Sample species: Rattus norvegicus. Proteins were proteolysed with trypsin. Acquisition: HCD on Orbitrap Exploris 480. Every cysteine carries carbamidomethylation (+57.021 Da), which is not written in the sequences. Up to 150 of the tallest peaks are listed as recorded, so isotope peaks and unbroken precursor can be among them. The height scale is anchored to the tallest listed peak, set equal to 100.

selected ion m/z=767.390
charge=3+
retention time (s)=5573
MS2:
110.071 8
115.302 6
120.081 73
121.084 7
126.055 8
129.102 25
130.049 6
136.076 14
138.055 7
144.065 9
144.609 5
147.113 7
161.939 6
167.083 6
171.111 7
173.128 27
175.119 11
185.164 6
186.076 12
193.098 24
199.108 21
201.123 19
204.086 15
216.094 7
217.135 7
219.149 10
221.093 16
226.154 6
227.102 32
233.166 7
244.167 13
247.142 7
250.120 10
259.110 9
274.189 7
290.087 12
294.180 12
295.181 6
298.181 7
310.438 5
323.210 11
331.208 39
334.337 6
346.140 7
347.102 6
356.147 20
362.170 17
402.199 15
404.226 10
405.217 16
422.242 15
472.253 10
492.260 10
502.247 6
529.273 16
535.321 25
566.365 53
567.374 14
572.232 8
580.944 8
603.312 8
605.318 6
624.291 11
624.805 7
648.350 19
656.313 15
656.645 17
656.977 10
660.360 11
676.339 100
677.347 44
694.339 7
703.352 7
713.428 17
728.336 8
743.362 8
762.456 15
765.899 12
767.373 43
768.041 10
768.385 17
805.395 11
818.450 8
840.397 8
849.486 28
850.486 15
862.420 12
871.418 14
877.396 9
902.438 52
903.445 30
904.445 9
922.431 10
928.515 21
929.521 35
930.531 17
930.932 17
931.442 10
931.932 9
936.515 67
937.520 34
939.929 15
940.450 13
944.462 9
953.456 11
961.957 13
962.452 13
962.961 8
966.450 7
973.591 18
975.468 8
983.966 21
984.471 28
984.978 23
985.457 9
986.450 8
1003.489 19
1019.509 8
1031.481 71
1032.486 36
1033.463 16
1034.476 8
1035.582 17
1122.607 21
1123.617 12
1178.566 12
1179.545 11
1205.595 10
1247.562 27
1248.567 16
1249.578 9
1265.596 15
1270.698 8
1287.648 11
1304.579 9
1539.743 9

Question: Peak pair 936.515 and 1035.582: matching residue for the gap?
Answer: Taking the difference yields 99.067, in agreement with valine (V), residue mass 99.068.

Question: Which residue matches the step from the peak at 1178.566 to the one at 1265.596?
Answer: The match is serine (S): gap 87.030, residue mass 87.032.

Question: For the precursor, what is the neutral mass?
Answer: Neutral mass = 3 × (m/z − 1.00728) = 2299.148 Da.

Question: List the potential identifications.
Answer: {"SRLDGFPEEFSVSSNIIQFK": 0.99}

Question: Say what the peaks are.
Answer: imm(F) at 120.08 | imm(F) isotope at 121.08 | y1-18 at 129.10 | y1 at 147.11 | y2 at 294.18 | internal PEE at 356.15 | internal SSNI at 402.20 | y3-18 at 404.23 | y3-17 at 405.22 | y3 at 422.24 | b4 at 472.25 | b5 at 529.27 | y4 at 535.32 | b11-18^2 at 624.29 | a6 at 648.35 | b6 at 676.34 | b6 isotope at 677.35 | y6 at 762.46 | y7 at 849.49 | y7 isotope at 850.49 | b8 at 902.44 | b8 isotope at 903.45 | b8 2nd isotope at 904.45 | y8 at 936.52 | y8 isotope at 937.52 | a9 at 1003.49 | b9 at 1031.48 | b9 isotope at 1032.49 | y9 at 1035.58 | y10 at 1122.61 | y10 isotope at 1123.62 | b10 at 1178.57 | b11-18 at 1247.56 | b11-18 isotope at 1248.57 | b11-18 2nd isotope at 1249.58 | b11 at 1265.60

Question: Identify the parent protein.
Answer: Potassium channel tetramerization domain containing 4 (Kctd4, D3ZXL9), residues 178 to 197.

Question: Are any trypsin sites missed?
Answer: The enzyme failed to cut after R2, giving a count of 1.